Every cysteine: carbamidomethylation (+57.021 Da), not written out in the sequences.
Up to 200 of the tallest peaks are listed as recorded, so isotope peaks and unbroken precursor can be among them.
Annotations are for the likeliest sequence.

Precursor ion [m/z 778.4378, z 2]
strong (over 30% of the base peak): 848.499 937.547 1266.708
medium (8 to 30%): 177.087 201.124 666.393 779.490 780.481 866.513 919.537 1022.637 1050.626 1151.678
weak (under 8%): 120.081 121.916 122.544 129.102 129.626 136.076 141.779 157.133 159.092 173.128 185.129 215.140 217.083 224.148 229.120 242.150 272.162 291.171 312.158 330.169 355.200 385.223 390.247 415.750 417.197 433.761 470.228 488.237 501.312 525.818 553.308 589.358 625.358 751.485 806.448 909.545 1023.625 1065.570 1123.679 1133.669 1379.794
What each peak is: 177.087 [y2] | 229.120 [b2] | 385.223 [b3] | 553.308 [b5] | 666.393 [b6] | 390.247 [b7^2+] | 866.513 [b8] | 433.761 [b8^2+] | 937.547 [b9] | 1050.626 [b10] | 525.818 [b10^2+] | 1151.678 [b11] | 1266.708 [b12] | 1379.794 [b13] | 272.162 [y3-H2O] | 488.237 [y5-H2O] | 848.499 [b8-H2O] | 919.537 [b9-H2O] | 1133.669 [b11-H2O] | 201.124 [a2] | 1022.637 [a10] | 1123.679 [a11] | 157.133 [int(AL-CO)] | 185.129 [int(AL)] | 215.140 [int(LT)] | 217.083 [int(TD)] | 312.158 [int(LTD-H2O)] | 330.169 [int(LTD)] | 417.197 [int(TDLS)]
Leading candidate: EVRPALISALTDLSA (0.99)
Elemental formula: C68H118N18O23; Theoretical neutral mass: 1554.8617 Da; Error: -0.4 ppm; Share of listed intensity explained: 83%; Bonds covered: 11 of 14; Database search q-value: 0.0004; Protein: Interferon-related developmental regulator 1 (LOC113502267, A0A7E5WFT7); Position in protein: 145-159; Species: Trichoplusia ni; Precursor neutral mass: 1554.861 Da

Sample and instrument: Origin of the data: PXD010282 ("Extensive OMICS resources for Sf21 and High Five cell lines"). Species in the dataset: Spodoptera frugiperda and Trichoplusia ni. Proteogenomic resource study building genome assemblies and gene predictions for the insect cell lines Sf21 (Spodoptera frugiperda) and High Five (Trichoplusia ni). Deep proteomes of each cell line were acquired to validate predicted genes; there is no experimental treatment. Conditions of this sample: strain: High Five; material: cells; extract: tryptic peptides, high pH reversed-phase prefractionated; method: MaxQuant Andromeda peak list, HCD FTMS. The protease here was trypsin. Fragment peaks have been charge-reduced to 1+ wherever their charge could be determined.